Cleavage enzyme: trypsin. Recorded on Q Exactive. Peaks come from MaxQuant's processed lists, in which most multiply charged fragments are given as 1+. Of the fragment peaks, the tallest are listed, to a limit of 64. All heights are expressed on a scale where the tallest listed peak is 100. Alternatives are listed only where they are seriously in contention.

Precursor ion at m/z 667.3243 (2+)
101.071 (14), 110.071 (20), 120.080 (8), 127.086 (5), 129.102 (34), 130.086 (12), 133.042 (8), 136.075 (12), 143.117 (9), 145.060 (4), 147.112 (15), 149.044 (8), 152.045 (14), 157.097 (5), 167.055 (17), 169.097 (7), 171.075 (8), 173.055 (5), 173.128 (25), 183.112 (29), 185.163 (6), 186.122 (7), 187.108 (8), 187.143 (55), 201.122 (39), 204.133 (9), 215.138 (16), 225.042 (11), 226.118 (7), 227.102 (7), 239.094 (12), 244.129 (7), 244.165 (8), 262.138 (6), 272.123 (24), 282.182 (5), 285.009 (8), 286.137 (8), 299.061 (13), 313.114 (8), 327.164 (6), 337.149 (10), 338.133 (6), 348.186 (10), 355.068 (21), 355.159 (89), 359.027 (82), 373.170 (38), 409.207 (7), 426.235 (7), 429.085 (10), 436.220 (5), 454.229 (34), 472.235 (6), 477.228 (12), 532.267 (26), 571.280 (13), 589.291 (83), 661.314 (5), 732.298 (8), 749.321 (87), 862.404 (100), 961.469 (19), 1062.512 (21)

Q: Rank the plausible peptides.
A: GDVTVIC[+57.0215]GPSGSGK (very strong)

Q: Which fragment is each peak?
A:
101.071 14 ?
110.071 20 ?
120.080 8 ?
127.086 5 ?
129.102 34 y1-H2O
130.086 12 y1-NH3
133.042 8 C(cam) immonium
136.075 12 ?
143.117 9 ?
145.060 4 a2
147.112 15 y1
149.044 8 ?
152.045 14 ?
157.097 5 ?
167.055 17 ?
169.097 7 ?
171.075 8 ?
173.055 5 b2
173.128 25 internal-VT-CO
183.112 29 internal-VT-H2O
185.163 6 ?
186.122 7 y2-H2O
187.108 8 y2-NH3
187.143 55 ?
201.122 39 internal-VT
204.133 9 y2
215.138 16 ?
225.042 11 ?
226.118 7 ?
227.102 7 ?
239.094 12 ?
244.129 7 a3
244.165 8 ?
262.138 6 ?
272.123 24 b3
282.182 5 ?
285.009 8 ?
286.137 8 ?
299.061 13 ?
313.114 8 ?
327.164 6 ?
337.149 10 ?
338.133 6 ?
348.186 10 y4
355.068 21 ?
355.159 89 b4-H2O
359.027 82 ?
373.170 38 b4
409.207 7 ?
426.235 7 ?
429.085 10 ?
436.220 5 ?
454.229 34 b5-H2O
472.235 6 b5
477.228 12 ?
532.267 26 y6
571.280 13 y7-H2O
589.291 83 y7
661.314 5 ?
732.298 8 y8-NH3
749.321 87 y8
862.404 100 y9
961.469 19 y10
1062.512 21 y11

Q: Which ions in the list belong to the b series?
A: b2, b3, b4 and b5.

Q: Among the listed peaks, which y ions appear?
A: y1, y2, y4, y6, y7, y8, y9, y10 and y11.

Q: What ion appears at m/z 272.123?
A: m/z 272.123 is b3: the first 3 residues (GDV), charge 1+.